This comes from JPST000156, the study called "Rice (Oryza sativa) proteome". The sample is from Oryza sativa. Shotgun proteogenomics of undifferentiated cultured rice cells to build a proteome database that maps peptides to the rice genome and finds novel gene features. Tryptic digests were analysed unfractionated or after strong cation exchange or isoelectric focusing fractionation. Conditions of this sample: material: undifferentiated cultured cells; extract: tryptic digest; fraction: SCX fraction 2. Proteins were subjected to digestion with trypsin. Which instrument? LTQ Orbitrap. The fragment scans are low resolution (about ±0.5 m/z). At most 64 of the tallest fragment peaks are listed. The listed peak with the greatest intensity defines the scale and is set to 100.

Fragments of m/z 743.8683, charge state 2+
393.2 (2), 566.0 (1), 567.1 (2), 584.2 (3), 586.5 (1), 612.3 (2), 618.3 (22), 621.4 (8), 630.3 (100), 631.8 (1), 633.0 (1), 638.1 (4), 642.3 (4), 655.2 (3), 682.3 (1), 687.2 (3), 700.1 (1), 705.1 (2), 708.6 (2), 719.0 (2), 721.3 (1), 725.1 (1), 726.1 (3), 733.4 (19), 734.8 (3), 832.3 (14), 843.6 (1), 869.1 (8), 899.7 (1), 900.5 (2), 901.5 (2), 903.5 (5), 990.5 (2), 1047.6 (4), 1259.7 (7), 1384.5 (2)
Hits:
1) LNPDGSAVDPQAFR [99%]
Modified residues: none | Molecular formula: C64H99N19O22 | Precursor error: +0.6 ppm | Bond coverage: 8 of 13 | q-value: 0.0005 | Residues whose order the peaks leave open: P3-D4, G5-S6, P10-Q11, A12-R14
Ions assigned: y3 = 393.2 | b6 = 584.2 | y5 = 618.3 | y12-H2O^2 = 621.4 | y12^2 = 630.3 | b7-NH3 = 638.1 | b7 = 655.2 | y13^2 = 687.2 | y6 = 733.4 | p-H2O^2 = 734.8 | y7 = 832.3 | b9 = 869.1 | y8 = 903.5 | y10 = 1047.6 | y12 = 1259.7